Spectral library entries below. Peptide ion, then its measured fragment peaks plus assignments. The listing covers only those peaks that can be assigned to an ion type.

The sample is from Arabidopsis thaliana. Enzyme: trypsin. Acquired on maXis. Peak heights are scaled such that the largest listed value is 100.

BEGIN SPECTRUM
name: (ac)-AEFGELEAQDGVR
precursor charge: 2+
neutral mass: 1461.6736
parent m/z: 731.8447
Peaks
(243.099, 23) (b2),
(331.207, 36) (y3),
(334.141, 30) (internal EFG),
(372.154, 18) (b3-H2O),
(390.166, 34) (b3),
(429.175, 16) (b4-H2O),
(447.222, 14) (internal FGEL),
(574.299, 16) (y5),
(576.231, 21) (b5),
(645.332, 92) (y6),
(774.374, 100) (y7),
(887.460, 88) (y8),
(1056.489, 14) (y10-NH3),
(1073.523, 79) (y10),
(1220.589, 18) (y11)
END SPECTRUM
Chance of being right: 0.99